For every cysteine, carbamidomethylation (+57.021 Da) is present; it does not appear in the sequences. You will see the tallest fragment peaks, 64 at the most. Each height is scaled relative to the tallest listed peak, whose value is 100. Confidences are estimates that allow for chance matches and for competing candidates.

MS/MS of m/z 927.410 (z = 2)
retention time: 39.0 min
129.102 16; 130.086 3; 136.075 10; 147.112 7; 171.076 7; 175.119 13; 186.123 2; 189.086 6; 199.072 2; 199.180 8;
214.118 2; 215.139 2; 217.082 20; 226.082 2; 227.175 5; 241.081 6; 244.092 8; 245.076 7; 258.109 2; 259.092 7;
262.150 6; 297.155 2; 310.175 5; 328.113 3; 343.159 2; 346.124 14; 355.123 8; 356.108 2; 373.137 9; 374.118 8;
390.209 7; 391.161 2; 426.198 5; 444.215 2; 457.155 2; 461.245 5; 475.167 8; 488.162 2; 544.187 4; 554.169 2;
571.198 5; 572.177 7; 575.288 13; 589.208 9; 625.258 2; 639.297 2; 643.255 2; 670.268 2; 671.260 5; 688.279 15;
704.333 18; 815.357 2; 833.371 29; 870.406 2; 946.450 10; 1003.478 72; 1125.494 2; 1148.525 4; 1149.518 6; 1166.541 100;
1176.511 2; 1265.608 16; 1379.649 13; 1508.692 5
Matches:
1) TDEENVYGLEENAQSR | near certain, 99%
Modifications: none
Molecular formula: C75H116N22O33
Calculated mass: 1852.8075 Da
Matched intensity: 85%
Backbone bonds with an ion: 14 of 15
Protein match: GTPase IMAP family member 1 (GIMAP1, Q8WWP7)
Position in protein: 8-23
Taxon: Homo sapiens
Precursor neutral mass: 1852.805 Da
Order taken from the database: T1-D2
Fragment annotation: 175.119 is y1, 262.150 is y2, 390.209 is y3, 461.245 is y4, 575.288 is y5, 704.333 is y6, 833.371 is y7, 946.450 is y8, 1003.478 is y9, 1166.541 is y10, 1265.608 is y11, 1379.649 is y12, 1508.692 is y13, 217.082 is b2, 346.124 is b3, 475.167 is b4, 589.208 is b5, 688.279 is b6, 444.215 is y4-NH3, 815.357 is y7-H2O, 1148.525 is y10-H2O, 1149.518 is y10-NH3, 199.072 is b2-H2O, 328.113 is b3-H2O, 457.155 is b4-H2O, 571.198 is b5-H2O, 572.177 is b5-NH3, 670.268 is b6-H2O, 189.086 is a2, 186.123 is internal NV-CO, 214.118 is internal NV, 226.082 is internal EN-H2O, 241.081 is internal EE-H2O, 244.092 is internal EN, 245.076 is internal DE, 259.092 is internal EE, 343.159 is internal ENV, 355.123 is internal EEN-H2O, 356.108 is internal DEE-H2O, 373.137 is internal EEN, 374.118 is internal DEE, 488.162 is internal DEEN, 136.075 is Y immonium

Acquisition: The sample was taken from Homo sapiens. Conditions of this sample: clinical group: rheumatoid arthritis; material: CD4+ T cells; treatment: tocilizumab; time: 4 months; method: LC-MS/MS Q Exactive. The experiment used HCD for fragmentation.